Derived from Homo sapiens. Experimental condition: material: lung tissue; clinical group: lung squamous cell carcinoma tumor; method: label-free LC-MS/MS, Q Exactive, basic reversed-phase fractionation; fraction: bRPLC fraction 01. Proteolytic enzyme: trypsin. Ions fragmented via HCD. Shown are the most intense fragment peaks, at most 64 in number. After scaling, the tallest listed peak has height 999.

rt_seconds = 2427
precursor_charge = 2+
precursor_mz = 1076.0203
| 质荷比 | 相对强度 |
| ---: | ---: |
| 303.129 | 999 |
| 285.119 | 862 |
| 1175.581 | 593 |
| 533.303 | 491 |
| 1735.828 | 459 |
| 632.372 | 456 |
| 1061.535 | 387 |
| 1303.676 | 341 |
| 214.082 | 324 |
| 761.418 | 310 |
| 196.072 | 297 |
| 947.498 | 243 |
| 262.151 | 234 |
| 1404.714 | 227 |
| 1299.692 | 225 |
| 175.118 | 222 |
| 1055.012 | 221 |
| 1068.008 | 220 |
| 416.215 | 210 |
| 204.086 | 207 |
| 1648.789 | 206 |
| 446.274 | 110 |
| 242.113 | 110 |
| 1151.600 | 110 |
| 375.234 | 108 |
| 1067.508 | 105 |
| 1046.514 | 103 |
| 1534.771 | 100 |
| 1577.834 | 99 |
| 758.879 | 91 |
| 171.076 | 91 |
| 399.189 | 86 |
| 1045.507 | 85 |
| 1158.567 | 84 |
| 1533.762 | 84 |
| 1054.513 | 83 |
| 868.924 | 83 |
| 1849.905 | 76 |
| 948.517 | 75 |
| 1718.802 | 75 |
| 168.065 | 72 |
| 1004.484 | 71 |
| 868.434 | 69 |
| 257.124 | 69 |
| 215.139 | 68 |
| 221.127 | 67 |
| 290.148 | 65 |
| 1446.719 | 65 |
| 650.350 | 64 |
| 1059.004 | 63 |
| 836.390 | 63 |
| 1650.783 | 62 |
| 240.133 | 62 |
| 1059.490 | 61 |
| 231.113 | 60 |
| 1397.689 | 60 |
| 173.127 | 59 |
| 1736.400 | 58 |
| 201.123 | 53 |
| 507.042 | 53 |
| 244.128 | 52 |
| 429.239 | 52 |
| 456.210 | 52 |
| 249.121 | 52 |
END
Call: [+43.0058]-TSALSDETKNNWEVSALSR
Estimated confidence: almost certain
Elemental formula: C89H143N27O35 | Calculated monoisotopic mass: 2150.0240 Da | Backbone bonds with an ion: 16 of 18 | Protein match: DNA-dependent protein kinase catalytic subunit (PRKDC, P78527) | Position in protein: 802-820
Peak labels: int(LS-CO) (173.127); y1 (175.118); int(LS) (201.123); b2-H2O (214.082); y2 (262.151); b3-H2O (285.119); b3 (303.129); y3 (375.234); b4 (416.215); y4-NH3 (429.239); y4 (446.274); y5 (533.303); y6 (632.372); y13-NH3++ (758.879); y7 (761.418); y8 (947.498); y9 (1061.535); precursor-NH3++ (1067.508); precursor-NH3++ M+1 (1068.008); y10-NH3 (1158.567); y10 (1175.581); y11 (1303.676); y12 (1404.714); y13 (1533.762); y13 M+1 (1534.771); y14 (1648.789); y15-NH3 (1718.802); y15 (1735.828)